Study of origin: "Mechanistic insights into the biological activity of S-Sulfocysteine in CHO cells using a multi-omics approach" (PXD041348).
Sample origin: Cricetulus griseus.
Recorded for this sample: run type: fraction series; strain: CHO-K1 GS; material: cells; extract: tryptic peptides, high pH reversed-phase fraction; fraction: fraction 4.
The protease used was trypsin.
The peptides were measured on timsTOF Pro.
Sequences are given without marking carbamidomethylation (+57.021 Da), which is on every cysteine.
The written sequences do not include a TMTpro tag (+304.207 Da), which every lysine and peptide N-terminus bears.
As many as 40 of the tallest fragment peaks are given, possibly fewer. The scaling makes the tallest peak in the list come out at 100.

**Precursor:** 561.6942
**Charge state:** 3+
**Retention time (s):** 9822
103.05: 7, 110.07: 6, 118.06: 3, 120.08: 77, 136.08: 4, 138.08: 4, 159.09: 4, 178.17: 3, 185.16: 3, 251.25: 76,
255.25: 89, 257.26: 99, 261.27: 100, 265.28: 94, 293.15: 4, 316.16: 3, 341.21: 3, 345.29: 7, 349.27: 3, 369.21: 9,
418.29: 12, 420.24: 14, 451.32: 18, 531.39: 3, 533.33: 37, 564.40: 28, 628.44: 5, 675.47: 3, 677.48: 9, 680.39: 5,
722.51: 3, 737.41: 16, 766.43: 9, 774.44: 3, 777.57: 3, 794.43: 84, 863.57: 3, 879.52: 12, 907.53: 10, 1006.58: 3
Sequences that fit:
1. DIFGGIVLLK 99%
Calculated monoisotopic mass: 1682.0628 Da
Precursor mass error: -1.2 ppm
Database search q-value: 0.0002
Measured neutral mass: 1682.061 Da
Residues the ladder does not order: none
Annotation: 794.43 [b5+], 120.08 [imm. F], 533.33 [b2+], 564.40 [y2+], 451.32 [y1+], 737.41 [b4+], 420.24 [b1+], 879.52 [a6+], 907.53 [b6+], 677.48 [y3+], 680.39 [b3+], 1006.58 [b7+]